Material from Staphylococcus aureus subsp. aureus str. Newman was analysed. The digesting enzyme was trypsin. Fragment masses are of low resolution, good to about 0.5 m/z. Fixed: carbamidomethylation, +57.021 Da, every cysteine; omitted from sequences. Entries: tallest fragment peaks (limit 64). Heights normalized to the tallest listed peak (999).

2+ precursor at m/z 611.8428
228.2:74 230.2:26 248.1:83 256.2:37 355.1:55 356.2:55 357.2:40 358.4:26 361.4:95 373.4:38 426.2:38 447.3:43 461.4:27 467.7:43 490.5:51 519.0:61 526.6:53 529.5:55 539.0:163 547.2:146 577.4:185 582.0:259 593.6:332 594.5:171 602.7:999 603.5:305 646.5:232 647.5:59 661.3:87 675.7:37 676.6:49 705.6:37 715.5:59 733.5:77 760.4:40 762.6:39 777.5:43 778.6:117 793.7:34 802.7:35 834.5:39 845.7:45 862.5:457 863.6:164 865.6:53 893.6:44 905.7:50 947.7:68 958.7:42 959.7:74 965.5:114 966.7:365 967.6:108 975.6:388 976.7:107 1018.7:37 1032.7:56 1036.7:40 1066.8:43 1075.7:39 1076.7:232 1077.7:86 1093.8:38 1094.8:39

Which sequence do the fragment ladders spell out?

Precursor m/z 611.8428, charge 2+, neutral mass 1221.671 Da.

Series: y; read from: C-terminus; start: water plus a proton (19.018):
y2 248.1: +229.1 = possibly D + N, or K/Q + T (order not shown)
y3 361.4: +113.3 = L/I
y4 490.5: +129.1 = E
y5 577.4: +86.9 = S
y6 676.6: +99.2 = V
y? 1066.8: +390.2 = residues not identified by this step
Final y -> MH+: 155.9 = R

b-ion series, N-terminus onward, starting at 1.007 (a proton):
b? 547.2: +546.2 = residues not identified by this step
b? 646.5: +99.3 = V
b? 733.5: +87.0 = S
b? 862.5: +129.0 = E
b? 975.6: +113.1 = L/I
b? 1076.7: +101.1 = T
Between the last b ion and the whole peptide (MH+ - H2O): 128.0 = K/Q

What the steps support is R{390.2}VSELT(K/Q); they leave the rest open. Leu and Ile weigh the same, so both are written L.

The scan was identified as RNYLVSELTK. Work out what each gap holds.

Gap 390.2 -> NYL (390.190)
The whole peptide comes to 1221.672 Da, against 1221.671 measured.

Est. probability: 99%
Peaks accounted for: y2-H2O+ at 230.2, y2+ at 248.1, y3+ at 361.4, y4+ at 490.5, b9++ at 539.0, b4+ at 547.2, y5+ at 577.4, precursor-H2O++ at 602.7, b5+ at 646.5, b5+ isotope at 647.5, y6+ at 676.6, b6-H2O+ at 715.5, b6+ at 733.5, a7+ at 834.5, b7+ at 862.5, b7+ isotope at 863.6, b8-NH3+ at 958.7, b8+ at 975.6, b8+ isotope at 976.7, y9+ at 1066.8, b9+ at 1076.7, b9+ isotope at 1077.7